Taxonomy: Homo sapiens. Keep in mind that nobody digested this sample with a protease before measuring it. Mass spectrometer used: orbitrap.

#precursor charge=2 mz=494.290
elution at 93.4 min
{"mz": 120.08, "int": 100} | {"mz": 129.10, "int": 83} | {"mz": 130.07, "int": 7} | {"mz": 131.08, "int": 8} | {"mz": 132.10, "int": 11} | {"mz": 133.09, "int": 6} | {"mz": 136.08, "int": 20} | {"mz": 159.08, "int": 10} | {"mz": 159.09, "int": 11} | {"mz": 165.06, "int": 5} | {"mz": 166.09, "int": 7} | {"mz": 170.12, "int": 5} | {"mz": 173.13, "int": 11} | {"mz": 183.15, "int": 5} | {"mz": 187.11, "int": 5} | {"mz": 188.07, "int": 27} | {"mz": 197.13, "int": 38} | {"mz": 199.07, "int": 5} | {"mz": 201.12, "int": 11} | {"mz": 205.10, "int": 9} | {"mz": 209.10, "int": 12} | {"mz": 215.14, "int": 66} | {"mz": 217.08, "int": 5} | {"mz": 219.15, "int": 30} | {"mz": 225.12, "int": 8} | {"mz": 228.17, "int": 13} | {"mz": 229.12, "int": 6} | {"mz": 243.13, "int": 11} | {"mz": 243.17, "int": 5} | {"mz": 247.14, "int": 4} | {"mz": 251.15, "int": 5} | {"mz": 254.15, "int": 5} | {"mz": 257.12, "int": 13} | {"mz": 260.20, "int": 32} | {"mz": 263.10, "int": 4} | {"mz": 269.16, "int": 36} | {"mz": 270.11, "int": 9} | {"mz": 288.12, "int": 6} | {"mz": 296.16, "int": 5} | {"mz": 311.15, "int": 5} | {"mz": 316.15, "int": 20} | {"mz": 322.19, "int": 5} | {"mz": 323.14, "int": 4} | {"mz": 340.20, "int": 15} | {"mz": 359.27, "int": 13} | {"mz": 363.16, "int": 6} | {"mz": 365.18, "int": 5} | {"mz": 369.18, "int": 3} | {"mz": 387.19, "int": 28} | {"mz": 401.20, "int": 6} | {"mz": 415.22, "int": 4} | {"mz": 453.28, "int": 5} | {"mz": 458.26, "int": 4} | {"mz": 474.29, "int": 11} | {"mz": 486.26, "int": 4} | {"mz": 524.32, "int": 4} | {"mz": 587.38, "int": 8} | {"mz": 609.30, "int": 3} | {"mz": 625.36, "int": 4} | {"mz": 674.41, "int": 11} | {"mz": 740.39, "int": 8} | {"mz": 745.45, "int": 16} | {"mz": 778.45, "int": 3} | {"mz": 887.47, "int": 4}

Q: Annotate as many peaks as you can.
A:
215.14: a2
260.20: y2
387.19: int(ASLD)
316.15: int(SLD)
745.45: y7
359.27: y3
474.29: y4
243.13: b2
674.41: y6
132.10: y1
587.38: y5
225.12: b2-H2O
401.20: b4
243.17: y2-NH3
296.16: b3-H2O
415.22: int(SLDV)

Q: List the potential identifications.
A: EIASLDVKI
Match probability: 99%
Next best: -
Looks chimeric with: VFDTAIAHL [z=2] - b2 247.14, y2 269.16, y3 340.20, y4 453.28, y5 524.32, y7 740.39, y8 887.47